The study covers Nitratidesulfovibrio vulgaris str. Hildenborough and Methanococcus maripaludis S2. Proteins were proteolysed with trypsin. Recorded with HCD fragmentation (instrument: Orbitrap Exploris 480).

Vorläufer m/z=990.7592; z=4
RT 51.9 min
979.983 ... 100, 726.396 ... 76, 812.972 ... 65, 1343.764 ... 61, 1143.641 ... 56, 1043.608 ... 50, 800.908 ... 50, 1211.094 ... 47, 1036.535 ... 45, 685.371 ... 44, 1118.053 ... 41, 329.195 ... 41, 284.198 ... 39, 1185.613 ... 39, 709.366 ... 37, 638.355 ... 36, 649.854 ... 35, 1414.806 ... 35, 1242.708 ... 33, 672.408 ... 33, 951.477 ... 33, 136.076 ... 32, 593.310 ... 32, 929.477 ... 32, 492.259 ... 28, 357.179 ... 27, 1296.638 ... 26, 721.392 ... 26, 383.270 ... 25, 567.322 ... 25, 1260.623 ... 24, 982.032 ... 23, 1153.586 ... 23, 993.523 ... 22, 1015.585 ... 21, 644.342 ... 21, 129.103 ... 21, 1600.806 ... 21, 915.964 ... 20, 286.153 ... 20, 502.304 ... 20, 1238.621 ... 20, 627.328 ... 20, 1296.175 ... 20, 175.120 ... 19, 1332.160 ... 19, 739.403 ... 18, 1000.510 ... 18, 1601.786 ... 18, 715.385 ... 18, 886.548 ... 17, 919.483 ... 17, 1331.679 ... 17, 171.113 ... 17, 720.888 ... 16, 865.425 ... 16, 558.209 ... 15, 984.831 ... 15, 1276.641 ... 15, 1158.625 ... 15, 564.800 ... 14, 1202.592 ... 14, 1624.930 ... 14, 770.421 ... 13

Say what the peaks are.
| m/z | ion |
|---|---|
| 175.120 | y1 +R |
| 329.195 | y3 +PG |
| 492.259 | y4 +Y |
| 1043.608 | y9 |
| 1158.625 | y10 +D |
| 1600.806 | y14 |
| 800.908 | y14++ |
| 865.425 | y15++ +E |
| 915.964 | y16++ +T |
| 951.477 | y17++ +A |
| 979.983 | y18++ +G |
| 1036.535 | y19++ +I |
| 1118.053 | y20++ +Y |
| 1153.586 | y21++ +A |
| 1211.094 | y22++ +D |
| 1260.623 | y23++ +V |
| 1331.679 | y25++ +AA |
| 286.153 | b2 +VW |
| 627.328 | b5 +LNN |
| 726.396 | b6 +V |
| 1185.613 | b11 |
| 1202.592 | y22-NH3++ |
| 709.366 | b6-NH3 |
| 171.113 | internal GL |
| 357.179 | internal AAVD |
| 558.209 | internal PTEDD |
| 136.076 | immonium Y |

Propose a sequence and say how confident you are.
* VWLNNVPAYAGLAAVDAYIGATEPTEDDPLNKVYPGR	99%